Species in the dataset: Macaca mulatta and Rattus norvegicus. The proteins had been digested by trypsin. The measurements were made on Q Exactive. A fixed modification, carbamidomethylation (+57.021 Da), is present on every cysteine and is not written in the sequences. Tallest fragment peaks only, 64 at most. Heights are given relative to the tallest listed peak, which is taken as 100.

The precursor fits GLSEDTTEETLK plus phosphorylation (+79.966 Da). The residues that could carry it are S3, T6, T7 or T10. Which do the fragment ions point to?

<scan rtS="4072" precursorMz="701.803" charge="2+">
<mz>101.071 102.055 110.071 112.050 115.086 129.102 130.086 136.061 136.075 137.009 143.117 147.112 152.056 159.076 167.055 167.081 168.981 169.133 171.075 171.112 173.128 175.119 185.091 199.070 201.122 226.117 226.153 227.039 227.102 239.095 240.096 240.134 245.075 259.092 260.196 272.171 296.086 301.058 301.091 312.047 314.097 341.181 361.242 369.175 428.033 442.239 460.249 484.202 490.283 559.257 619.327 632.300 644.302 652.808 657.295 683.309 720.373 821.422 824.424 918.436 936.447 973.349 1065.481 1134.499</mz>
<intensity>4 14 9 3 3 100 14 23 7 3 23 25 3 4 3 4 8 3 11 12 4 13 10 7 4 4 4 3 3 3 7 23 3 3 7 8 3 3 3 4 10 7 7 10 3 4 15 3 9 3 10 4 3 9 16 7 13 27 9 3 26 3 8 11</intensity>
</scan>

Modification at S3 explains y(7) at 821.422, y(8) at 936.447 and y(9) at 1065.481; modification at T6 does not. What is seen for y(6) at 720.373, y(7) at 821.422 and y(8) at 936.447 fits S3 and does not fit T7. ion(s): y(6) at 720.373, y(7) at 821.422 and y(8) at 936.447 | fits: S3 | does not fit: T10. The residue carrying it is S3: GLS[Phospho]EDTTEETLK.

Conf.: very strong
Fragment ions:
immonium E: 102.055
y(1)-H2O: 129.102
y(1)-NH3: 130.086
a(2): 143.117
y(1): 147.112
b(2): 171.112
b(3)-H3PO4: 240.134
y(2): 260.196
y(3): 361.242
b(4)-H3PO4: 369.175
b(5)-H3PO4: 484.202
y(4): 490.283
y(5): 619.327
p-H3PO4^2: 652.808
y(6): 720.373
y(7): 821.422
y(8)-H2O: 918.436
y(8): 936.447
y(9): 1065.481
y(10)-H3PO4: 1134.499